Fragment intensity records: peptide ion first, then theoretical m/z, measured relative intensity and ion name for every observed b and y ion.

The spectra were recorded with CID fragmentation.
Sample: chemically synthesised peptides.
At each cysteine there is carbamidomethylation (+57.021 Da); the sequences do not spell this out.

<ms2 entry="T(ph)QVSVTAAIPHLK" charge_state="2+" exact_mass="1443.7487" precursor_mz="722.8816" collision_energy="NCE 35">
<ms2>
<pt mz="260.197" ab="20" ann="y2"/>
<pt mz="310.080" ab="30" ann="b2"/>
<pt mz="397.256" ab="20" ann="y3"/>
<pt mz="409.148" ab="100" ann="b3"/>
<pt mz="494.309" ab="1000" ann="y4"/>
<pt mz="496.180" ab="20" ann="b4"/>
<pt mz="518.811" ab="10" ann="y10++"/>
<pt mz="568.345" ab="90" ann="y11++"/>
<pt mz="595.249" ab="10" ann="b5"/>
<pt mz="607.393" ab="210" ann="y5"/>
<pt mz="632.375" ab="70" ann="y12++"/>
<pt mz="649.829" ab="20" ann="b12++"/>
<pt mz="678.430" ab="180" ann="y6"/>
<pt mz="696.296" ab="10" ann="b6"/>
<pt mz="749.467" ab="150" ann="y7"/>
<pt mz="767.333" ab="20" ann="b7"/>
<pt mz="838.371" ab="30" ann="b8"/>
<pt mz="850.515" ab="300" ann="y8"/>
<pt mz="949.583" ab="70" ann="y9"/>
<pt mz="951.455" ab="90" ann="b9"/>
<pt mz="1036.615" ab="280" ann="y10"/>
<pt mz="1135.683" ab="70" ann="y11"/>
<pt mz="1298.650" ab="20" ann="b12"/>
</ms2>
</ms2>

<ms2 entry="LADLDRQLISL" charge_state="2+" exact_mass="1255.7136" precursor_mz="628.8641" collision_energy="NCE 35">
<ms2>
<pt mz="219.134" ab="280" ann="y2"/>
<pt mz="300.155" ab="30" ann="b3"/>
<pt mz="332.218" ab="60" ann="y3"/>
<pt mz="413.239" ab="20" ann="b4"/>
<pt mz="445.302" ab="20" ann="y4"/>
<pt mz="463.259" ab="220" ann="b8++"/>
<pt mz="519.801" ab="490" ann="b9++"/>
<pt mz="528.266" ab="40" ann="b5"/>
<pt mz="536.803" ab="20" ann="y9++"/>
<pt mz="563.317" ab="420" ann="b10++"/>
<pt mz="572.322" ab="50" ann="y10++"/>
<pt mz="573.361" ab="40" ann="y5"/>
<pt mz="684.367" ab="40" ann="b6"/>
<pt mz="729.462" ab="30" ann="y6"/>
<pt mz="812.426" ab="70" ann="b7"/>
<pt mz="844.489" ab="50" ann="y7"/>
<pt mz="925.510" ab="390" ann="b8"/>
<pt mz="957.573" ab="30" ann="y8"/>
<pt mz="1038.594" ab="1000" ann="b9"/>
<pt mz="1072.600" ab="40" ann="y9"/>
<pt mz="1125.626" ab="30" ann="b10"/>
</ms2>
</ms2>

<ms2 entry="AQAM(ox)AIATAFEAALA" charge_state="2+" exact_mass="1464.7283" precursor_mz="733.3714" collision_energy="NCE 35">
<ms2>
<pt mz="345.213" ab="48" ann="y4"/>
<pt mz="418.175" ab="95" ann="b4"/>
<pt mz="474.256" ab="143" ann="y5"/>
<pt mz="489.213" ab="95" ann="b5"/>
<pt mz="602.297" ab="1000" ann="b6"/>
<pt mz="621.324" ab="667" ann="y6"/>
<pt mz="673.334" ab="476" ann="b7"/>
<pt mz="692.361" ab="429" ann="y7"/>
<pt mz="774.381" ab="381" ann="b8"/>
<pt mz="793.409" ab="333" ann="y8"/>
<pt mz="845.419" ab="762" ann="b9"/>
<pt mz="864.446" ab="762" ann="y9"/>
<pt mz="977.530" ab="95" ann="y10"/>
<pt mz="992.487" ab="238" ann="b10"/>
<pt mz="1048.567" ab="95" ann="y11"/>
<pt mz="1121.530" ab="143" ann="b11"/>
<pt mz="1192.567" ab="143" ann="b12"/>
<pt mz="1263.604" ab="667" ann="b13"/>
</ms2>
</ms2>

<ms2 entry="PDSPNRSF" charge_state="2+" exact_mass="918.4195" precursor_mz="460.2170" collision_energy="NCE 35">
<ms2>
<pt mz="166.086" ab="91" ann="y1"/>
<pt mz="213.087" ab="576" ann="b2"/>
<pt mz="253.118" ab="91" ann="y2"/>
<pt mz="300.119" ab="364" ann="b3"/>
<pt mz="310.661" ab="61" ann="y5++"/>
<pt mz="334.162" ab="91" ann="b6++"/>
<pt mz="354.177" ab="121" ann="y6++"/>
<pt mz="377.678" ab="151" ann="b7++"/>
<pt mz="409.219" ab="61" ann="y3"/>
<pt mz="523.262" ab="61" ann="y4"/>
<pt mz="620.315" ab="727" ann="y5"/>
<pt mz="667.316" ab="91" ann="b6"/>
<pt mz="707.347" ab="1000" ann="y6"/>
<pt mz="754.348" ab="61" ann="b7"/>
<pt mz="822.374" ab="212" ann="y7"/>
</ms2>
</ms2>

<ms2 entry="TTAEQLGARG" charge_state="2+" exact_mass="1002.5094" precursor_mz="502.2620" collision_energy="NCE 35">
<ms2>
<pt mz="203.103" ab="217" ann="b2"/>
<pt mz="274.140" ab="43" ann="b3"/>
<pt mz="301.174" ab="43" ann="y6++"/>
<pt mz="360.199" ab="696" ann="y4"/>
<pt mz="401.214" ab="196" ann="y8++"/>
<pt mz="403.182" ab="174" ann="b4"/>
<pt mz="451.738" ab="87" ann="y9++"/>
<pt mz="464.746" ab="261" ann="b9++"/>
<pt mz="473.283" ab="500" ann="y5"/>
<pt mz="531.241" ab="130" ann="b5"/>
<pt mz="601.342" ab="543" ann="y6"/>
<pt mz="644.325" ab="283" ann="b6"/>
<pt mz="730.384" ab="435" ann="y7"/>
<pt mz="801.421" ab="1000" ann="y8"/>
</ms2>
</ms2>

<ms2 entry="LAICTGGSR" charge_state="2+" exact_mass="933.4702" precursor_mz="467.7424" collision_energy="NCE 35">
<ms2>
<pt mz="175.119" ab="30" ann="y1"/>
<pt mz="185.128" ab="150" ann="b2"/>
<pt mz="262.151" ab="30" ann="y2"/>
<pt mz="298.213" ab="110" ann="b3"/>
<pt mz="319.172" ab="40" ann="y3"/>
<pt mz="376.194" ab="1000" ann="y4"/>
<pt mz="411.200" ab="70" ann="y8++"/>
<pt mz="458.243" ab="970" ann="b4"/>
<pt mz="477.242" ab="210" ann="y5"/>
<pt mz="559.291" ab="50" ann="b5"/>
<pt mz="616.312" ab="20" ann="b6"/>
<pt mz="637.272" ab="470" ann="y6"/>
<pt mz="673.334" ab="20" ann="b7"/>
<pt mz="750.356" ab="310" ann="y7"/>
<pt mz="760.366" ab="10" ann="b8"/>
<pt mz="821.393" ab="50" ann="y8"/>
</ms2>
</ms2>

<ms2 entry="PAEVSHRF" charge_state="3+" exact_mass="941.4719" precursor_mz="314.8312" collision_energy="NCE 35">
<ms2>
<pt mz="166.086" ab="30" ann="y1"/>
<pt mz="169.097" ab="80" ann="b2"/>
<pt mz="230.127" ab="120" ann="y3++"/>
<pt mz="273.643" ab="70" ann="y4++"/>
<pt mz="298.140" ab="100" ann="b3"/>
<pt mz="322.187" ab="110" ann="y2"/>
<pt mz="323.177" ab="130" ann="y5++"/>
<pt mz="387.698" ab="200" ann="y6++"/>
<pt mz="389.204" ab="70" ann="b7++"/>
<pt mz="397.208" ab="120" ann="b4"/>
<pt mz="423.217" ab="1000" ann="y7++"/>
<pt mz="459.246" ab="170" ann="y3"/>
<pt mz="484.240" ab="20" ann="b5"/>
<pt mz="546.278" ab="120" ann="y4"/>
<pt mz="645.347" ab="20" ann="y5"/>
</ms2>
</ms2>